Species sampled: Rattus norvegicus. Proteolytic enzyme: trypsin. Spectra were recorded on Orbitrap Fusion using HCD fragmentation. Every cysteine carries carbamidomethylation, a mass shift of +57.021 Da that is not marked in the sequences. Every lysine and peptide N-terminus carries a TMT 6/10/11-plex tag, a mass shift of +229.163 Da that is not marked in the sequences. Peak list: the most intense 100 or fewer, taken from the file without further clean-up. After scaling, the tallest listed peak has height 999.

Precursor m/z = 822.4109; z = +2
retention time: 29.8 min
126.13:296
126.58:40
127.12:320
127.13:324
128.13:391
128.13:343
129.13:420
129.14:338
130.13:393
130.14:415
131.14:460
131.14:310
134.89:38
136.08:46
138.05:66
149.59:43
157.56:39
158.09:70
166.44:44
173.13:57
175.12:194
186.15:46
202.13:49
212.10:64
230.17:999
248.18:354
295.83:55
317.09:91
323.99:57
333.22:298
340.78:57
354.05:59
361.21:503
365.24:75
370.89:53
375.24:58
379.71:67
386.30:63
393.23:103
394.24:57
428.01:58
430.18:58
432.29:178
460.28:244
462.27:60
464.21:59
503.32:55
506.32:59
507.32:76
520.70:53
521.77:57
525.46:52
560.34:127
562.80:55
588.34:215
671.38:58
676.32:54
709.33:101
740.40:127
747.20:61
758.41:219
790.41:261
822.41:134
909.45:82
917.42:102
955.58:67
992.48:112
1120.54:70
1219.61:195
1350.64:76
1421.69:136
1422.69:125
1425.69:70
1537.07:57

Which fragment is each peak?
126.13	reporter
127.12	reporter
127.13	reporter
128.13	reporter
128.13	reporter
129.13	reporter
129.14	reporter
130.13	reporter
130.14	reporter
131.14	reporter
131.14	reporter
158.09	y1-17
175.12	y1
230.17	intact tag
333.22	a1
361.21	b1
375.24	y3
432.29	a2
460.28	b2
462.27	y4
560.34	a3
588.34	b3
671.38	b4-64
709.33	y6
758.41	b5-64
790.41	p-64^2
822.41	p^2
909.45	y8
992.48	y9-64
1120.54	y10-64
1219.61	y11-64

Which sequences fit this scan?
MVQM[Oxidation]SICSSLSR
Assignment confidence: high

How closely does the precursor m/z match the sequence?
The calculated value is m/z 822.4095, and the resulting error is +1.7 ppm.

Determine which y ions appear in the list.
y1, y3, y4, y6 and y8.

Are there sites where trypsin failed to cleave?
No missed sites.